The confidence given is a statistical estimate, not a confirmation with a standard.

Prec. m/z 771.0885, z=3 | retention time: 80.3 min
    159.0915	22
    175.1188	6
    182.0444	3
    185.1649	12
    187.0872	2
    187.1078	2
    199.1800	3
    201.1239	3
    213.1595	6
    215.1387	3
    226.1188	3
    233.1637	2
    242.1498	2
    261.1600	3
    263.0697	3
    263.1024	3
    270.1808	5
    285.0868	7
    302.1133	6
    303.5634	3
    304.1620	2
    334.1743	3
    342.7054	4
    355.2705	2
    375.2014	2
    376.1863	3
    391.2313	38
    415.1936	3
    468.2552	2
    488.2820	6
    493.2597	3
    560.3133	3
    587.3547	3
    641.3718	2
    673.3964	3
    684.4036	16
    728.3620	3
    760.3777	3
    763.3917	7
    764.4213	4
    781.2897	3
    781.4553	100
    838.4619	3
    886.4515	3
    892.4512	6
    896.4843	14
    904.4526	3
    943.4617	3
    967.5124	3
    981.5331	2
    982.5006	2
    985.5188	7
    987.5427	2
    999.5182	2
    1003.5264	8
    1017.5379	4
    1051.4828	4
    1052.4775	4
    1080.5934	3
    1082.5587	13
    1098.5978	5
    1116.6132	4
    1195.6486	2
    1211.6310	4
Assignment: VIGLTTSTTELIWDPPVLAER (confident, 99%)
Molecular formula: C105H171N25O33; Theoretical neutral mass: 2310.2471 Da; Share of listed intensity explained: 69%; Bonds covered: 13 of 20; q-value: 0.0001; Protein match: Receptor-type tyrosine-protein phosphatase F (PTPRF, A7MBJ4); Protein positions: 915-935; Order taken from the database: V1-I2, L4-E10
Fragment ions: {"159.0915": "Imm-W", "175.1188": "y1", "185.1649": "a2", "213.1595": "b2", "215.1387": "internal-LT", "270.1808": "b3", "302.1133": "internal-WD", "304.1620": "y2", "342.7054": "y6^2", "375.2014": "y3", "391.2313": "y7^2", "488.2820": "y4", "587.3547": "y5", "684.4036": "y6", "781.4553": "y7", "896.4843": "y8", "985.5188": "b10-H2O", "1003.5264": "b10", "1082.5587": "y9", "1098.5978": "b11-H2O", "1116.6132": "b11", "1195.6486": "y10"}

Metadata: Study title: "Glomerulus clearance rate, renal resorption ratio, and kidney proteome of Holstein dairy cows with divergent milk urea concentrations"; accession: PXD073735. organism=Bos taurus. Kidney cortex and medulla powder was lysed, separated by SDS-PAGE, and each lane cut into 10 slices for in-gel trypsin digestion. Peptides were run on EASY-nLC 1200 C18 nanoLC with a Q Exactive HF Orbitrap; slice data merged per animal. Sample conditions: strain: German Holstein; material: kidney cortex and medulla; medium: total mixed ration, 15% crude protein. The protein sample was treated with trypsin for digestion. Source instrument: Q Exactive HF.